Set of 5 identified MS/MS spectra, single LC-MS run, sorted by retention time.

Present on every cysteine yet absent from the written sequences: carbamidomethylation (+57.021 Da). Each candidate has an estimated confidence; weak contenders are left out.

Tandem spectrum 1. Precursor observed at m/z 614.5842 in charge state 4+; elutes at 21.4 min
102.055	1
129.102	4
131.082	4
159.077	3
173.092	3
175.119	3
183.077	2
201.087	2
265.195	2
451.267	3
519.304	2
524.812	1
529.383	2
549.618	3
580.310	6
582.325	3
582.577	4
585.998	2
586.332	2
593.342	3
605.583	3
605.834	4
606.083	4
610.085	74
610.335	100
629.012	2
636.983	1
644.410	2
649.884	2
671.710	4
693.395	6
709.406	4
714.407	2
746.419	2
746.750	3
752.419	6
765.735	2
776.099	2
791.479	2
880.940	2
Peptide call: EAELKEAEKELHEKFDLLKR
Confidence: 0.99
Peaks accounted for:
- y1, 175.119
- y4, 529.383
- y4^2, 265.195
- y5, 644.410
- y6, 791.479
- y8^2, 524.812
- y9^2, 593.342
- y10^2, 649.884
- y11^2, 714.407
- y12^3, 519.304
- y14^3, 585.998
- y15^3, 629.012
- y16^3, 671.710
- y17^3, 709.406
- y18^3, 752.419
- y19^3, 776.099
- y19^4, 582.325
- b2, 201.087
- b2-H2O, 183.077
- a1, 102.055
- a2, 173.092
- parent-H2O^4, 610.085
- parent-NH3^4, 610.335
- y19^4 isotope, 582.577
- y14^3 isotope, 586.332

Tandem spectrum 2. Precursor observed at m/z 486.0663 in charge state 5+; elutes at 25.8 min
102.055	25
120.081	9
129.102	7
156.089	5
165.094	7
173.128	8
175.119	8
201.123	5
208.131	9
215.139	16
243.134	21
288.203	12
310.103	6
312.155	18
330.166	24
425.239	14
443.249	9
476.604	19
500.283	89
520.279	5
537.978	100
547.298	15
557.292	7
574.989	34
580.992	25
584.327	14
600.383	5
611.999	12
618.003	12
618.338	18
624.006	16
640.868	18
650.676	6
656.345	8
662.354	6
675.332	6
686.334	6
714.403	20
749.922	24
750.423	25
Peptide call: IESLNEEIAFLKKVHEEEIR
Confidence: 0.99
Peaks accounted for:
- y1, 175.119
- y2, 288.203
- y5, 675.332
- y8^2, 520.279
- y9^2, 584.327
- y10^2, 640.868
- y11^2, 714.403
- y11^3, 476.604
- y12^2, 749.922
- y12^3, 500.283
- y13^3, 537.978
- y14^3, 580.992
- y15^3, 624.006
- b2, 243.134
- b3, 330.166
- b4, 443.249
- b5, 557.292
- b6, 686.334
- b3-H2O, 312.155
- b4-H2O, 425.239
- a2, 215.139
- SL-CO internal, 173.128
- SL internal, 201.123
- imm E, 102.055
- imm F, 120.081
- y12^2 isotope, 750.423

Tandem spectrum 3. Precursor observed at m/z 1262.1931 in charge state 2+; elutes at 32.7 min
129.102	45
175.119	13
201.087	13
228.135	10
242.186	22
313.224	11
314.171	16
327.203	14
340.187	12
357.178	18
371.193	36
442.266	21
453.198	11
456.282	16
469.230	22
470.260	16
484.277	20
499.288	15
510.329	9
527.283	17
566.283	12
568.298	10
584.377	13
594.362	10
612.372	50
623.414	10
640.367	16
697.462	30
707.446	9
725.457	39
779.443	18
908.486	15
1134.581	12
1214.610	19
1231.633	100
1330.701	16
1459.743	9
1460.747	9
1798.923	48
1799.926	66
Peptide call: LKAELGIPLEEVPPEEINYLTR
Confidence: 0.98
Peaks accounted for:
- y1, 175.119
- y6, 779.443
- y7, 908.486
- y9, 1134.581
- y10, 1231.633
- y11, 1330.701
- y12, 1459.743
- y15, 1798.923
- b2, 242.186
- b3, 313.224
- b4, 442.266
- b6, 612.372
- b7, 725.457
- y10-NH3, 1214.610
- b6-H2O, 594.362
- b7-H2O, 707.446
- a6, 584.377
- a7, 697.462
- AE internal, 201.087
- IN internal, 228.135
- AEL internal, 314.171
- PLE internal, 340.187
- EIN internal, 357.178
- AELG internal, 371.193
- PPEE internal, 453.198
- PLEE internal, 469.230
- PPEEI internal, 566.283
- PLEEV internal, 568.298
- y12 isotope, 1460.747
- y15 isotope, 1799.926

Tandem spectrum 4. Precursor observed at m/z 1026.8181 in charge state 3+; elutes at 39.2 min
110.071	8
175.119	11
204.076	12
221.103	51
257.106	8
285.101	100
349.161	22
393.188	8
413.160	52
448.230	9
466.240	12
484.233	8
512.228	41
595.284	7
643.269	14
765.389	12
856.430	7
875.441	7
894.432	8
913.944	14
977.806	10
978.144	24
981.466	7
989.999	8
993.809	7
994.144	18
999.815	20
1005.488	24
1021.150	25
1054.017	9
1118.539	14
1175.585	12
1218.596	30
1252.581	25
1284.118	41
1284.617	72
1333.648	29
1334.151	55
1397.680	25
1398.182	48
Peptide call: M[Oxidation]HQVMSIEEVERILDETQEAVEYQR
Confidence: 0.99
Peaks accounted for:
- y1, 175.119
- y3, 466.240
- y4, 595.284
- y6, 765.389
- y7, 894.432
- y10, 1252.581
- y14^2, 875.441
- y17^2, 1054.017
- y18^2, 1118.539
- y20^2, 1218.596
- y21^2, 1284.118
- y22^2, 1333.648
- y23^2, 1397.680
- y24^3, 977.806
- b2, 285.101
- b3, 413.160
- b4, 512.228
- b5, 643.269
- b14^2, 856.430
- b15^2, 913.944
- y3-H2O, 448.230
- b2-CH4SO, 221.103
- b3-CH4SO, 349.161
- a2, 257.106
- a4, 484.233
- parent-CH4SO^3, 1005.488
- parent-NH3^3, 1021.150
- imm H, 110.071
- y24^3 isotope, 978.144
- y21^2 isotope, 1284.617
- y22^2 isotope, 1334.151
- y23^2 isotope, 1398.182

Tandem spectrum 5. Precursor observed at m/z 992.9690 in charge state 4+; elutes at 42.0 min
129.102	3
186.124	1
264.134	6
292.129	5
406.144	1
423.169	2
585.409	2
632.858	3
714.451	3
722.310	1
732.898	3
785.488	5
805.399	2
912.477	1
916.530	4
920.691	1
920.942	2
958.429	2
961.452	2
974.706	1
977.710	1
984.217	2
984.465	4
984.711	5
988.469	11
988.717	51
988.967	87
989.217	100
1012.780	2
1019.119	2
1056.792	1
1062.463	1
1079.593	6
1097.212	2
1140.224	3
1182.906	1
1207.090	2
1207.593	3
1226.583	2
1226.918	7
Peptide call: QYMEEENYDKIISECSKEIDAEGKYMAEALLLR
Confidence: 0.90
Peaks accounted for:
- y5, 585.409
- y6, 714.451
- y7, 785.488
- y8, 916.530
- y9, 1079.593
- y11^2, 632.858
- y13^2, 732.898
- y21^2, 1207.090
- y30^3, 1182.906
- y31^3, 1226.583
- b2, 292.129
- b3, 423.169
- b11^2, 722.310
- b3-NH3, 406.144
- a2, 264.134
- parent-H2O^4, 988.469
- parent-NH3^4, 988.717
- parent-NH3^4 isotope, 988.967
- parent-NH3^4 2nd isotope, 989.217
- y21^2 isotope, 1207.593
- y31^3 isotope, 1226.918

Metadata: Source species: Homo sapiens. Conditions of this sample: clinical group: histologically normal; time: fetal; material: ovary; extract: basic reversed-phase peptide fractionation; method: basic reversed-phase fractionation, LTQ Orbitrap Velos; fraction: 25. The protein sample was treated with trypsin for digestion. Spectra were acquired by HCD fragmentation.